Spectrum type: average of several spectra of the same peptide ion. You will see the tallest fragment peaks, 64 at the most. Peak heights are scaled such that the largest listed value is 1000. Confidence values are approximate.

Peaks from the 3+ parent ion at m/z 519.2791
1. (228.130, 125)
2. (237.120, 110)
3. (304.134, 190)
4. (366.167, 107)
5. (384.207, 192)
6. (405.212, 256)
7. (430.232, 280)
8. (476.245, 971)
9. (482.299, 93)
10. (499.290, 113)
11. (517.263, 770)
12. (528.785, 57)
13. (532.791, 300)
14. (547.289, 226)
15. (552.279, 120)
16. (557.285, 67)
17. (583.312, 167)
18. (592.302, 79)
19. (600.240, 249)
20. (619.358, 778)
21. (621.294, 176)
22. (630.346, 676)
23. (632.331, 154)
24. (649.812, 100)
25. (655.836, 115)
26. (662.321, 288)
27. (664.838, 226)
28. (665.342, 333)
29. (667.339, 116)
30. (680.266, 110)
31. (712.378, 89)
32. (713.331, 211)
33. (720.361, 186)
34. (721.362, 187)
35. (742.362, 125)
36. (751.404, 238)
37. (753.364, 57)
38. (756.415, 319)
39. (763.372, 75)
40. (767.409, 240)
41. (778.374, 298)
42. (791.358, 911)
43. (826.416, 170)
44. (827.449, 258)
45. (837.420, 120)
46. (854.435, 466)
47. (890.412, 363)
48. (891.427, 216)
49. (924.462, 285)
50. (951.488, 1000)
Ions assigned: y4 at 430.232, y5 +S at 517.263, y6 +L at 630.346, y7 +H at 767.409, y7²⁺ at 384.207, y8 +S at 854.435, y9 +P at 951.488, y9²⁺ at 476.245, y10²⁺ +L at 532.791, y11²⁺ +T at 583.312, y12²⁺ +Y at 664.838, b3 +GGI at 228.130, b13²⁺ at 655.836, y8-NH3 at 837.420, y13-H2O²⁺ at 712.378, y12²⁺+i at 665.342
ID: GGIYTLPSHLSPSAR - 0.99
Molecular formula: C69H110N20O21 | Monoisotopic mass: 1554.8154 Da | Intensity explained: 45% | Bond coverage: 10 of 14

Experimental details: Origin (species): Zea mays. Fragmentation used: CID.